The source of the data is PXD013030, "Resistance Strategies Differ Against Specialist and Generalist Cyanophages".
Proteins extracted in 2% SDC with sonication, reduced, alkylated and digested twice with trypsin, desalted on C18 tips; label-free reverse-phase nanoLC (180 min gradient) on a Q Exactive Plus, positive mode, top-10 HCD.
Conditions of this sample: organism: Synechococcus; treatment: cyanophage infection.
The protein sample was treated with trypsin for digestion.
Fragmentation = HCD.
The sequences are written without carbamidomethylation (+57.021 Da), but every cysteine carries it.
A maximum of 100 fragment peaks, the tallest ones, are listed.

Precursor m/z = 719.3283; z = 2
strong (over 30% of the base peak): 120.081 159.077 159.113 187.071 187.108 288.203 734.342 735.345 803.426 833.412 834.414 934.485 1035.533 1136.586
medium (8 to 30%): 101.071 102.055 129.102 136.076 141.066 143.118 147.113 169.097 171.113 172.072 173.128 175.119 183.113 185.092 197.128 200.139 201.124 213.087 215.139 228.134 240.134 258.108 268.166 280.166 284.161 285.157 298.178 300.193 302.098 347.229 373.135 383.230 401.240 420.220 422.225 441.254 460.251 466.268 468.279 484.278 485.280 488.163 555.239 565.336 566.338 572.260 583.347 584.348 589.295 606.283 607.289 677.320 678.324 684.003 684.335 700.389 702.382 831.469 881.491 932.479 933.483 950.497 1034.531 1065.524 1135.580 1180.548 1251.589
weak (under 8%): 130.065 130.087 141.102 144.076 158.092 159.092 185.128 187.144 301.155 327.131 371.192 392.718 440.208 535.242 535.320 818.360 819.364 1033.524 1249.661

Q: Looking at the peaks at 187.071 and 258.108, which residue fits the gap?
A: A residue mass of 71.037, that of alanine (A), matches the observed gap of 71.037.

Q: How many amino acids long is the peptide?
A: 13 residues in total.

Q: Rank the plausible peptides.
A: N(+0.98)AADDFTLEGDLR 0.98

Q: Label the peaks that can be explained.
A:
ion	m/z
y1	175.119
y2	288.203
y4	460.251
y5	589.295
y6	702.382
y7	803.426
y8	950.497
y9	1065.524
y10	1180.548
y11	1251.589
b2	187.071
b3	258.108
b4	373.135
b5	488.163
y1-NH3	158.092
y8-H2O	932.479
a2	159.077
internal ADD	302.098
imm. E	102.055
imm. F	120.081

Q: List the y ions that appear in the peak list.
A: y1, y2, y4, y5, y6, y7, y8, y9, y10 and y11.

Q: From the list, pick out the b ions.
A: b2, b3, b4 and b5.

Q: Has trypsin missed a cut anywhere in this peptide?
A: Zero.